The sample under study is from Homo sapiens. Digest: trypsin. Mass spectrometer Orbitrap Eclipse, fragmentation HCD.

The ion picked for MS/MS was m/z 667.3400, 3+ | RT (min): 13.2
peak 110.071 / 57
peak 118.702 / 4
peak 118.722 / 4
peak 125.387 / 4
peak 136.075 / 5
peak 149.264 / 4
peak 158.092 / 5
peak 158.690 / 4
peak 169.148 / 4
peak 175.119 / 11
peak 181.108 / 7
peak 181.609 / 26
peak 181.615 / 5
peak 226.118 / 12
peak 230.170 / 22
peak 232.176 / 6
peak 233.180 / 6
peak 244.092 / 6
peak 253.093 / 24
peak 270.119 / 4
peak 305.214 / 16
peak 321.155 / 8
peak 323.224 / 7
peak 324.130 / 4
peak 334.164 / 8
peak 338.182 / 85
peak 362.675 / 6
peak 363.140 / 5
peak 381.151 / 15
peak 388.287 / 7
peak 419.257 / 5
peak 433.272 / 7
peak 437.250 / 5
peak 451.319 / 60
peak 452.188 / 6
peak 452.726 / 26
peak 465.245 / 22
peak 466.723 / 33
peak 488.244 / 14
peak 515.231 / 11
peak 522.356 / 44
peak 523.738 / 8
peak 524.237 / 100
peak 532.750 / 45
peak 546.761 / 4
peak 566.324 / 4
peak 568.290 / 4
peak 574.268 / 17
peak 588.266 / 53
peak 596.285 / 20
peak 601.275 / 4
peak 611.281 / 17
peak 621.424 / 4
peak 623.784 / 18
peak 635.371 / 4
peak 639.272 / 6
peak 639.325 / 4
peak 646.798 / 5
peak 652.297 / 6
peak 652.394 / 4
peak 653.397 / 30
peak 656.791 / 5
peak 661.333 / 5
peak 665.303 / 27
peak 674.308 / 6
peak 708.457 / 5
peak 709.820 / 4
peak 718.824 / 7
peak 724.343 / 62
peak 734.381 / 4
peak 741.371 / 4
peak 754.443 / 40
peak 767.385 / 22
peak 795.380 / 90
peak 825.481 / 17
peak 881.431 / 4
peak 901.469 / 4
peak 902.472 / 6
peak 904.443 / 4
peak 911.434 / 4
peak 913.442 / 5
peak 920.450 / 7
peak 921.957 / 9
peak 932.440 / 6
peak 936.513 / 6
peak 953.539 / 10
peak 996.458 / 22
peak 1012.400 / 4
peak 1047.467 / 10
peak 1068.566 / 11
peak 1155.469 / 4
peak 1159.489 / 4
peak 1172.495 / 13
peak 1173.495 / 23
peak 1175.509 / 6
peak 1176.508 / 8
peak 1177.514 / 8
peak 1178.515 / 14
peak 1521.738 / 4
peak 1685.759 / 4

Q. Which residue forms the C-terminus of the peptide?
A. Lysine, written K.

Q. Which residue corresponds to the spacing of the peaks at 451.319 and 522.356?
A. Gap: 71.037 | Match: alanine (A) | Residue mass: 71.037

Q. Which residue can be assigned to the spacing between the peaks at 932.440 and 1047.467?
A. They sit 115.027 apart, and that matches aspartate (D) (residue mass 115.027).

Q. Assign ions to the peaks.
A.
m/z 451.32: y1
m/z 522.36: y2
m/z 653.40: y3
m/z 754.44: y4
m/z 825.48: y5
m/z 953.54: y6
m/z 1068.57: y7
m/z 465.25: b1
m/z 596.29: b2
m/z 724.34: b4
m/z 795.38: b5
m/z 932.44: b6
m/z 466.72: b6++
m/z 1047.47: b7
m/z 524.24: b7++
m/z 588.27: b8++
m/z 623.78: b9++
m/z 674.31: b10++
m/z 936.51: y6-NH3
m/z 515.23: b7-H2O++
m/z 665.30: b10-H2O++
m/z 437.25: a1
m/z 568.29: a2
m/z 639.33: a3
m/z 767.39: a5
m/z 904.44: a6
m/z 661.33: prec-H2O+++
m/z 244.09: internal-DQ
m/z 253.09: internal-HD
m/z 324.13: internal-AHD
m/z 381.15: internal-HDQ
m/z 452.19: internal-AHDQ
m/z 110.07: Imm-H
m/z 305.21: whole tag

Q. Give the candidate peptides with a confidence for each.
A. [TMTpro]-C[Carbamidomethyl]MAGAHDQATMAK[TMTpro] (99%)

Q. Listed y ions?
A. y1, y2, y3, y4, y5, y6 and y7.

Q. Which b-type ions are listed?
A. b1, b2, b4, b5, b6, b7, b8, b9 and b10.